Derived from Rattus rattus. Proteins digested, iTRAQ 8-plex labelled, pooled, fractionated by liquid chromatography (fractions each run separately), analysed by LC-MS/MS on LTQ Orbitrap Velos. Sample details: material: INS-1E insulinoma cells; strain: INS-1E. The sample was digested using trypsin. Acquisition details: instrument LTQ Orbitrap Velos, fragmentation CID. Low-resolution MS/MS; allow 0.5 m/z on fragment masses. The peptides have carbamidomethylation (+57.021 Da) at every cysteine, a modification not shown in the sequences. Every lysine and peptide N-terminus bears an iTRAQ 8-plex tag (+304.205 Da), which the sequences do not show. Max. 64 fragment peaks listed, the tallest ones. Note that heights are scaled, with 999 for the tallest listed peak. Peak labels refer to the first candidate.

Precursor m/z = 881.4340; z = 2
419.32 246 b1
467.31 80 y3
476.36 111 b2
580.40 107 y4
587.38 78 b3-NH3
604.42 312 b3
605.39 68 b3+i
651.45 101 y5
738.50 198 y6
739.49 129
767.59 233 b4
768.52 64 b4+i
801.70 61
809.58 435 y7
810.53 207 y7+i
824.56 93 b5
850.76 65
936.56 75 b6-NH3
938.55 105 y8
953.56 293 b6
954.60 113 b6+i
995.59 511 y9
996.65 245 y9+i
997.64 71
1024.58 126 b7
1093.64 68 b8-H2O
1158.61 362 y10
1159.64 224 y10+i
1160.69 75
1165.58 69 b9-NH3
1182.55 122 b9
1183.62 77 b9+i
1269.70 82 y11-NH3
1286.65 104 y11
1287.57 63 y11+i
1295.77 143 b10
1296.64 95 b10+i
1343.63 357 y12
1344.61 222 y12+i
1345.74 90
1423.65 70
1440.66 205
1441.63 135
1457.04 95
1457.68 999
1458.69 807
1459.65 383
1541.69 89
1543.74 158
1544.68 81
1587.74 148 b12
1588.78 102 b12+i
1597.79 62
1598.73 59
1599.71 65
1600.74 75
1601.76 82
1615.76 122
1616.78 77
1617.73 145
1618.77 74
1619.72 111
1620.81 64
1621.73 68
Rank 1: NGQYGEASALYER
ID confidence: 0.99
Mods: only the fixed ones
Theoretical neutral mass: 1760.8636 Da
Precursor error: -5.8 ppm
Cleavages seen: 11 of 12
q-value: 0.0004
Observed mass: 1760.853 Da
Residues the ladder does not order: Y11-E12